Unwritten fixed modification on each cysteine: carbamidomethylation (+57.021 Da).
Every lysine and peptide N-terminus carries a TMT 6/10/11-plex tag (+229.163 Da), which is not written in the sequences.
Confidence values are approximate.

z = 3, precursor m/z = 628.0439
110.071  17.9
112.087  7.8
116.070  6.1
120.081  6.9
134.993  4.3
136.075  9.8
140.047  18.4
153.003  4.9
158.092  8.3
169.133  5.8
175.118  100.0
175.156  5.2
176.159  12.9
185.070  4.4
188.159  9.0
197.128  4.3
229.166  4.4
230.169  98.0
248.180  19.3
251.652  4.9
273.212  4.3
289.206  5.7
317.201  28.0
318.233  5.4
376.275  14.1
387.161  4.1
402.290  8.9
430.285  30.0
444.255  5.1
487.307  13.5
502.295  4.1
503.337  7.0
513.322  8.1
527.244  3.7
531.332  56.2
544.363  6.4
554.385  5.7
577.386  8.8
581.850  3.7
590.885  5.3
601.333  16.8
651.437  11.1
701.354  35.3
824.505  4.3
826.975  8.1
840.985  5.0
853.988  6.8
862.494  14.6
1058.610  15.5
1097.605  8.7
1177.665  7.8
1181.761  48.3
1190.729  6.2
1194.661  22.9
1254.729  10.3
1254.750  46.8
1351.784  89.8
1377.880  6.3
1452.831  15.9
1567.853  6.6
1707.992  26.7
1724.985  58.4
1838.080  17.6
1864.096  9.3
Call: SLTPPVKPVTNDR
Est. probability: 0.99
Error: +0.5 ppm
Bonds covered: 8 of 12
Protein: C2 domain-containing protein (NEMVEDRAFT_v1g86315, A7RLZ1)
Residues: 694-706
Taxon: Nematostella vectensis
Peptide ends: one end was not made by the enzyme
Order not fixed by the main ion series: P5-V6, P8-V9, T10-D12
Fragment annotation:
* 112.087 = imm. R-NH3
* 158.092 = y1-NH3
* 169.133 = internal-PV-CO
* 175.118 = y1
* 197.128 = internal-PV
* 230.169 = tag ion
* 289.206 = a1
* 317.201 = b1
* 387.161 = y3-NH3
* 402.290 = a2
* 430.285 = b2
* 503.337 = a3
* 513.322 = b3-H2O
* 527.244 = internal-PVTND
* 531.332 = b3
* 554.385 = internal-PVK
* 651.437 = internal-PPVK
* 701.354 = y6
* 824.505 = b6
* 1058.610 = y7
* 1181.761 = b7
* 1254.729 = y9
* 1351.784 = y10
* 1377.880 = b9
* 1452.831 = y11
* 1707.992 = b12

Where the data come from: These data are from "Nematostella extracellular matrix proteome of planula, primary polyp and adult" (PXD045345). This one is from Nematostella vectensis. Experimental condition: material: decellularized mesoglea (extracellular matrix). Proteins were digested with trypsin. Spectra were acquired on Q Exactive.